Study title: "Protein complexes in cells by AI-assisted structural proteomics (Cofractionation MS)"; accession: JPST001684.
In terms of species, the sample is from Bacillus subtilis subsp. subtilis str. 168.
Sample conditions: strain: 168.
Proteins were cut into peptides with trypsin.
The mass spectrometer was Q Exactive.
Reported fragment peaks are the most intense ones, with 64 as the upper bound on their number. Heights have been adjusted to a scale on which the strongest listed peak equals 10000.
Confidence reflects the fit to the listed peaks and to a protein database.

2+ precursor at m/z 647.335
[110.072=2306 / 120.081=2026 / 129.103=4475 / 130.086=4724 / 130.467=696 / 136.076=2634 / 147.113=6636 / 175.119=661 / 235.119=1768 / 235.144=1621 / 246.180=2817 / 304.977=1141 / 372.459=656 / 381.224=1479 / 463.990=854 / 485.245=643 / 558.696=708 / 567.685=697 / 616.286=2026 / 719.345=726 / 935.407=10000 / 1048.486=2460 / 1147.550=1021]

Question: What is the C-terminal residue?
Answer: That is lysine (K).

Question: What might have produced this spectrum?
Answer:
- RVNDMFGDIVK (0.99)

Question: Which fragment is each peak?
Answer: b8+ (935.407), y1+ (147.113), y1-NH3+ (130.086), y1-H2O+ (129.103), y2+ (246.180), b9+ (1048.486), immonium F (120.081), b5+ (616.286), b10+ (1147.550), b4+ (485.245)

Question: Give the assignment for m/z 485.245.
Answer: The peak at m/z 485.245 is the ion b4+, which here means the first 4 residues (RVND), charge 1+.

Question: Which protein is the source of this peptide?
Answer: Pyruvate carboxylase (pyc, Q9KWU4), residues 864 to 874.